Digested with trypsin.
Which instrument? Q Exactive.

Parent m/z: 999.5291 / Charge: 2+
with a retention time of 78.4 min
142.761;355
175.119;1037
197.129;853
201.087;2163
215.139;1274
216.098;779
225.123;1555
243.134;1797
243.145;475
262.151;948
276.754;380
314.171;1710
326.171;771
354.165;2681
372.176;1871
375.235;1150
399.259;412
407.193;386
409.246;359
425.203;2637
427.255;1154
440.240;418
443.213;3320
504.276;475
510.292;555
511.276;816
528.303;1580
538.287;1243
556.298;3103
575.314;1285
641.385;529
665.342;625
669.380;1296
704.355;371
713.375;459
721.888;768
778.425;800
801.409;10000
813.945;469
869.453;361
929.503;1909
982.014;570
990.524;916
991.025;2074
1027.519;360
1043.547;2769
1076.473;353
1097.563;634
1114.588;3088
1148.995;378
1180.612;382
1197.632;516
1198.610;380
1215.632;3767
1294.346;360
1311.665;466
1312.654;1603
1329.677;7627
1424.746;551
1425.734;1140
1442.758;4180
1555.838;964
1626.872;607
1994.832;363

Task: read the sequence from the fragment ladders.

Precursor: m/z 999.5291; charge: 2+; neutral mass: 1997.044 Da.

y series (read from the C-terminus; start 19.018, water plus a proton):
y1 175.119: +156.101 = R
y2 262.151: +87.032 = S
y3 375.235: +113.084 = L/I
y4 504.276: +129.041 = E
y5 575.314: +71.038 = A
y6 704.355: +129.041 = E
y7 801.409: +97.054 = P
y8 929.503: +128.094 = K
y9 1043.547: +114.044 = N
y10 1114.588: +71.041 = A
y11 1215.632: +101.044 = T
y12 1329.677: +114.045 = N
y13 1442.758: +113.081 = L/I
y14 1555.838: +113.080 = L/I
y15 1626.872: +71.034 = A
Subtract the last y ion from the whole peptide (MH+): 371.18 = a stretch of undetermined residues

b fragments, read from the N-terminus, starting with one proton (1.007):
b2 243.134: +242.127 = a gap consistent with E + L/I, or K + N
b3 372.176: +129.042 = E
b4 443.213: +71.037 = A
b5 556.298: +113.085 = L/I
b6 669.380: +113.082 = L/I

These steps get as far as <242.127>EALLNTANKPEAELSR, leaving the gaps open. L = Leu or Ile.

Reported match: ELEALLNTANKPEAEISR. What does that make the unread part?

- EL: calculated 242.127, observed 242.127
Peptide mass: 1997.043 Da (calculated).

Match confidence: confident
Fragment matches: 175.119 [y1] | 201.087 [int(EA)] | 215.139 [a2] | 216.098 [int(NT)] | 225.123 [b2-H2O] | 243.134 [b2] | 243.145 [int(NK)] | 262.151 [y2] | 314.171 [int(LEA)] | 354.165 [b3-H2O] | 372.176 [b3] | 375.235 [y3] | 425.203 [b4-H2O] | 427.255 [int(LEAL)] | 443.213 [b4] | 504.276 [y4] | 528.303 [a5] | 538.287 [b5-H2O] | 556.298 [b5] | 575.314 [y5] | 641.385 [a6] | 665.342 [y12^2] | 669.380 [b6] | 704.355 [y6] | 713.375 [y13-NH3^2] | 721.888 [y13^2] | 778.425 [y14^2] | 801.409 [y7] | 813.945 [y15^2] | 869.453 [y16-H2O^2] | 929.503 [y8] | 990.524 [precursor-H2O^2] | 991.025 [precursor-H2O^2 13C] | 1043.547 [y9] | 1097.563 [y10-NH3] | 1114.588 [y10] | 1180.612 [b11-NH3] | 1198.610 [y11-NH3] | 1215.632 [y11] | 1311.665 [y12-H2O] | 1312.654 [y12-NH3] | 1329.677 [y12] | 1424.746 [y13-H2O] | 1425.734 [y13-NH3] | 1442.758 [y13] | 1555.838 [y14] | 1626.872 [y15]